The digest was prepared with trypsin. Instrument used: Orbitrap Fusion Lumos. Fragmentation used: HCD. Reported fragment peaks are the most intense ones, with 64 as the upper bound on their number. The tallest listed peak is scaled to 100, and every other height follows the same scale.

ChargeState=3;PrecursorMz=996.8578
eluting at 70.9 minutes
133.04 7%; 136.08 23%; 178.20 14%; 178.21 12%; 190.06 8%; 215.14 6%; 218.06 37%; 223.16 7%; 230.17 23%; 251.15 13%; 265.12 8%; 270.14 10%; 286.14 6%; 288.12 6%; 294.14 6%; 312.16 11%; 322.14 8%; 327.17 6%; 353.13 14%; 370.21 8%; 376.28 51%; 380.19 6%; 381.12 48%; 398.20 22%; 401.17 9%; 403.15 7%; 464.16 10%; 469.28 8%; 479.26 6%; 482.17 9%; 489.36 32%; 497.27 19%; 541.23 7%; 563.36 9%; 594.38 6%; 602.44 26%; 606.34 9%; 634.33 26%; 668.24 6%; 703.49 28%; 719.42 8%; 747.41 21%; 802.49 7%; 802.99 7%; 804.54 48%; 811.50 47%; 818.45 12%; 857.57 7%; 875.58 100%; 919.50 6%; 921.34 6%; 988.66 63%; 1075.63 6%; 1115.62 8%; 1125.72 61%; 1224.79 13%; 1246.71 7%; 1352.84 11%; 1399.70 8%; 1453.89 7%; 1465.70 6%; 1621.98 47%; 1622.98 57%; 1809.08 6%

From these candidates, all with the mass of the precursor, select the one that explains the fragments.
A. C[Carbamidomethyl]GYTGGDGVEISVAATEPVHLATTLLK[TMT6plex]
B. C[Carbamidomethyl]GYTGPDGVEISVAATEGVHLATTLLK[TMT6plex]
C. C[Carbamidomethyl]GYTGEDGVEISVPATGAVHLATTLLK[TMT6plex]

C fits best. The b and y ion matches total 14 for A, 13 for B and 18 for C.

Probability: 99%
Annotation: 133.04 [a1], 136.08 [imm Y], 190.06 [a2], 215.14 [internal TL], 218.06 [b2], 223.16 [internal HL-CO], 230.17 [whole tag], 251.15 [internal HL], 265.12 [internal YT], 270.14 [internal PAT], 286.14 [internal GVE], 288.12 [internal TGE], 322.14 [internal GYT], 327.17 [internal PATG], 353.13 [a3], 376.28 [y1], 381.12 [b3], 398.20 [internal PATGA], 401.17 [internal EDGV], 403.15 [internal TGED], 464.16 [b4-H2O], 482.17 [b4], 489.36 [y2], 497.27 [internal PATGAV], 563.36 [y8 2+], 602.44 [y3], 668.24 [b6], 703.49 [y4], 802.49 [y14-H2O 2+], 802.99 [y14-H2O 2+ isotope], 804.54 [y5], 811.50 [y14 2+], 857.57 [y6-H2O], 875.58 [y6], 921.34 [b9-H2O], 988.66 [y7], 1125.72 [y8], 1224.79 [y9], 1352.84 [y11], 1453.89 [y12], 1621.98 [y14], 1622.98 [y14 isotope]